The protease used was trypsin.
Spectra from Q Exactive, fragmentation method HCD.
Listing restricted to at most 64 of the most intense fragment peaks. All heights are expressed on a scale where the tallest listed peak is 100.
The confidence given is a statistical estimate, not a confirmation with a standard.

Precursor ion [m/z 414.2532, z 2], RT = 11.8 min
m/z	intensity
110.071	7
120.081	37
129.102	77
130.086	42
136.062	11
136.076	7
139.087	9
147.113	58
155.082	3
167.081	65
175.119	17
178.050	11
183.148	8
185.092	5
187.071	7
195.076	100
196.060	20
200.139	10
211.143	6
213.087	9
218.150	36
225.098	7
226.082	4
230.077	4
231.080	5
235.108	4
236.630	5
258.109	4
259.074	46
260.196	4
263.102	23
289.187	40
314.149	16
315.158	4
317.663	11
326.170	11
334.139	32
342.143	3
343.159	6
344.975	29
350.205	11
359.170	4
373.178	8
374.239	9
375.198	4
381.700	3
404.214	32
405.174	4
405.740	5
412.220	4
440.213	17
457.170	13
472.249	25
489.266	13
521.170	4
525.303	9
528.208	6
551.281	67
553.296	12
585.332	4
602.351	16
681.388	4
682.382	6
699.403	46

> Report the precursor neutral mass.
Mass (neutral) 826.492 Da, computed as (m/z − 1.00728) × 2.

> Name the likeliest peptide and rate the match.
KPLDNLK
P(correct): 98%

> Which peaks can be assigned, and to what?
* 129.102 = y1-H2O
* 130.086 = y1-NH3
* 147.113 = y1
* 260.196 = y2
* 326.170 = PLD internal
* 343.159 = LDN internal
* 350.205 = y6++
* 374.239 = y3
* 405.740 = precursor-NH3++
* 440.213 = PLDN internal
* 489.266 = y4
* 551.281 = b5-NH3
* 553.296 = PLDNL internal
* 602.351 = y5
* 681.388 = b6
* 682.382 = y6-NH3
* 699.403 = y6

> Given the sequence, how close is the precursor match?
Theoretical m/z 414.2529; mass error +0.7 ppm.

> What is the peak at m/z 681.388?
m/z 681.388: b6, the first 6 residues (KPLDNL), charge 1+.

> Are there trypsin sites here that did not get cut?
The peptide contains none.

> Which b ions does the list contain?
b6.